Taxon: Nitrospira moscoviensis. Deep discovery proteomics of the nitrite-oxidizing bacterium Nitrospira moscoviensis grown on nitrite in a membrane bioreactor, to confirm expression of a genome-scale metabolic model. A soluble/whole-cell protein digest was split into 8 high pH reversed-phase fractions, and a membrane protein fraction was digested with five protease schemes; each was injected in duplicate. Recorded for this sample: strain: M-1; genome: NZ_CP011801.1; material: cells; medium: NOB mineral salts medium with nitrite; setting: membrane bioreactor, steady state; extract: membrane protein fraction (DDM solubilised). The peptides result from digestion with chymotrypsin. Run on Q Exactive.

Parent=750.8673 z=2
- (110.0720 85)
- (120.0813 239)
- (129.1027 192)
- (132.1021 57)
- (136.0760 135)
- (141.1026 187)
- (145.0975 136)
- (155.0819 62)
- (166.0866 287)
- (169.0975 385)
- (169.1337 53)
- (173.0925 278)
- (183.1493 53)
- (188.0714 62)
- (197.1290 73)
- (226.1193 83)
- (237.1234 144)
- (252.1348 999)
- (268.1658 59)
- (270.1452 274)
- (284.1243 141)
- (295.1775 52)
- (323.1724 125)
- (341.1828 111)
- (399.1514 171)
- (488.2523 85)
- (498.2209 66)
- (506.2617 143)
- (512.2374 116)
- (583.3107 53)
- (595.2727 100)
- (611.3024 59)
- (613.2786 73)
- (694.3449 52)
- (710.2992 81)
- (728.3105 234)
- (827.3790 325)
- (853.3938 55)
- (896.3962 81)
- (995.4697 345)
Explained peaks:
  120.0813 imm F
  166.0866 y1
  169.1337 a2
  197.1290 b2
  237.1234 y2
  252.1348 PAT-H2O internal
  268.1658 b3
  270.1452 PAT internal
  284.1243 PAD internal
  341.1828 APAT internal
  399.1514 PADD internal
  488.2523 y5-H2O
  498.2209 b5
  506.2617 y5
  512.2374 PADDL internal
  583.3107 a6
  611.3024 b6
  694.3449 b7-H2O
  827.3790 b8
  995.4697 b10
Proposed sequence: VPADDLTDPAPATAF, high
PTMs: none
Calculated mass: 1499.7144 Da
Share of listed intensity explained: 60%
Protein: ATP synthase subunit beta (atpD, A0A0K2G7Z8)
Precursor neutral mass: 1499.720 Da